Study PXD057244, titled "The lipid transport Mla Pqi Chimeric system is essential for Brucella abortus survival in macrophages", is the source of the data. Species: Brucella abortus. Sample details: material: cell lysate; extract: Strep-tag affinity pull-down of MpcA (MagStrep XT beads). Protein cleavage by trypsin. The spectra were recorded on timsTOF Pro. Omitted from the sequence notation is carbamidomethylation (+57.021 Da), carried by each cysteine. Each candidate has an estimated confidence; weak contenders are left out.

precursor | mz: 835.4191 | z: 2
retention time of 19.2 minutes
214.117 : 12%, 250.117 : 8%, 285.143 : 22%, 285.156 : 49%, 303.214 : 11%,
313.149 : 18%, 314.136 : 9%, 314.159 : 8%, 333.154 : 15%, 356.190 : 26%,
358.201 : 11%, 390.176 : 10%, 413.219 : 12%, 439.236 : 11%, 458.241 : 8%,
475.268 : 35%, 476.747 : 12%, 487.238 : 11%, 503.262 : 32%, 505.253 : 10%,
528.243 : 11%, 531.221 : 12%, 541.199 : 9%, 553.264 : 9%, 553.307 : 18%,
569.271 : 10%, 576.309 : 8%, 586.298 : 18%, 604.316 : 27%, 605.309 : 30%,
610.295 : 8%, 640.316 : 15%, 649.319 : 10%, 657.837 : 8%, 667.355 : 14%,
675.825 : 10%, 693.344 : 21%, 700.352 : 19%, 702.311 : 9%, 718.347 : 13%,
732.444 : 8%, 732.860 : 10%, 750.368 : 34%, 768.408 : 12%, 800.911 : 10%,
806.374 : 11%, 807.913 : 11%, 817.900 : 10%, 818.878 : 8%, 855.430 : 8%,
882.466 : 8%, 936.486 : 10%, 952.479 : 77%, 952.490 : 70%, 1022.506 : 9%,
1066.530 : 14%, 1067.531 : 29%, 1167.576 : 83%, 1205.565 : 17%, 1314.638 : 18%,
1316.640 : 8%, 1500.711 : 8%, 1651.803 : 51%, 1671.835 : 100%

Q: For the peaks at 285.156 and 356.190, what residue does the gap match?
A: The match is alanine (A): gap 71.034, residue mass 71.037.

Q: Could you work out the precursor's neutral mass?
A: Applying (m/z − 1.00728) × 2 yields 1668.824 Da.

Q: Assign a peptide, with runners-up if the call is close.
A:
1. AVNAFTNPSTNSYKR (prob. 99%)

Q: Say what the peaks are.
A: 303.214 -> y2 +KR | 553.307 -> y4 +SY | 667.355 -> y5 +N | 768.408 -> y6 +T | 855.430 -> y7 +S | 952.490 -> y8 +P | 476.747 -> y8^2+ | 1066.530 -> y9 +N | 1167.576 -> y10 +T | 1314.638 -> y11 +F | 657.837 -> y11^2+ | 693.344 -> y12^2+ +A | 750.368 -> y13^2+ +N | 285.156 -> b3 +AVN | 356.190 -> b4 +A | 503.262 -> b5 +F | 604.316 -> b6 +T | 718.347 -> b7 +N | 649.319 -> y11-17^2+ | 586.298 -> b6-18 | 700.352 -> b7-18 | 475.268 -> a5 | 214.117 -> int VN | 313.149 -> int TNP | 333.154 -> int NAF